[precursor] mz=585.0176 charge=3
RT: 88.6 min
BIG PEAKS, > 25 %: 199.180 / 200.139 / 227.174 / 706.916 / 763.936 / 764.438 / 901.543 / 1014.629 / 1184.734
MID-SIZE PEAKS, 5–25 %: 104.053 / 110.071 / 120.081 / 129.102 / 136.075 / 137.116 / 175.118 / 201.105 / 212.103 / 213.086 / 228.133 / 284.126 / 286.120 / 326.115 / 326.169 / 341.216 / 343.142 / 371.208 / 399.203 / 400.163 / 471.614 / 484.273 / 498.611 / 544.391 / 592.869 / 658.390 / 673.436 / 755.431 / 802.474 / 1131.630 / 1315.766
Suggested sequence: IINPMGLLVEELKKR
How sure: 99%
Alternatives: nothing close
Monoisotopic mass: 1752.0332 Da | Mass error: -1.2 ppm | Matched intensity: 82% | Observed mass: 1752.031 Da
Labelled peaks: 175.118 y1, 544.391 y4, 673.436 y5, 802.474 y6, 901.543 y7, 1014.629 y8, 1184.734 y10, 592.869 y10++, 1315.766 y11, 658.390 y11++, 706.916 y12++, 471.614 y12+++, 763.936 y13++, 227.174 b2, 341.216 b3, 755.431 y13-NH3++, 199.180 a2, 200.139 int IN-CO, 212.103 int NP, 228.133 int IN, 286.120 int PMG, 343.142 int NPM, 399.203 int PMGL, 400.163 int NPMG, 104.053 M immonium, 764.438 y13++ isotope

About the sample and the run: The sample under study is from Homo sapiens. Peptides were produced with trypsin as the protease. The fragments were produced by HCD.